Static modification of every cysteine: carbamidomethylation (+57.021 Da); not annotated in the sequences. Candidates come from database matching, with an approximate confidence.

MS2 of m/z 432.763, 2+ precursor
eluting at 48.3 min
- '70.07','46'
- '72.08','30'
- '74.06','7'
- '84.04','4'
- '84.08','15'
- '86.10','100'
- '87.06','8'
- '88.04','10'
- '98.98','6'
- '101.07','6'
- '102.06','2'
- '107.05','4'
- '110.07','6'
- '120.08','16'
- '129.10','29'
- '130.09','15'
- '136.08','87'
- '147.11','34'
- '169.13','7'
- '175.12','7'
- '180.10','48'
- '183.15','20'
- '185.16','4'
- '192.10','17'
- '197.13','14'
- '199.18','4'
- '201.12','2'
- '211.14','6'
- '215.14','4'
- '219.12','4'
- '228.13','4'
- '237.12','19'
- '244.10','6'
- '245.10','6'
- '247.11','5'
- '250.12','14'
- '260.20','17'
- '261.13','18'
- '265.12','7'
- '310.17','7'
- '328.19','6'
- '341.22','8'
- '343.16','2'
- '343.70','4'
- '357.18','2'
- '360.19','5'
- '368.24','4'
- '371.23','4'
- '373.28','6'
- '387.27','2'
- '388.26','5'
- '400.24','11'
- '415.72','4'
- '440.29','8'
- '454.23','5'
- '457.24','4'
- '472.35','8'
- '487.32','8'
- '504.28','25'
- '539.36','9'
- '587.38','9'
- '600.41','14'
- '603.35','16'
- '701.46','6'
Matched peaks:
mz,ion
72.08,imm(V)
74.06,imm(T)
84.04,imm(Q-NH3)
84.08,imm(K-NH3)
86.10,imm(L/I)
101.07,imm(Q)
129.10,y1-H2O
130.09,y1-NH3
136.08,imm(Y)
147.11,y1
197.13,int TL-H2O
215.14,int TL
228.13,int VQ
237.12,a2
247.11,b2-H2O
260.20,y2
265.12,b2
341.22,int LVQ
360.19,b3-H2O
371.23,y3-NH3
388.26,y3
487.32,y4
600.41,y5
701.46,y6
Shortlist: {"YTLVQLK": "99%"}
Elemental formula: C41H69N9O11 | Monoisotopic mass: 863.5117 Da | Intensity explained: 53% | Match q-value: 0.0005 | From protein: T-complex protein 1 subunit zeta (100116924, A0A7M7G7V0) | Residues: 382-388 | Taxon: Nasonia vitripennis | Measured neutral mass: 863.511 Da

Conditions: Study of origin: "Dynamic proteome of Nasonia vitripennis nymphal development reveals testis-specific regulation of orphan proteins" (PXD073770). Organism of origin: Nasonia vitripennis. The proteins had been digested by trypsin. Acquired on Q Exactive HF.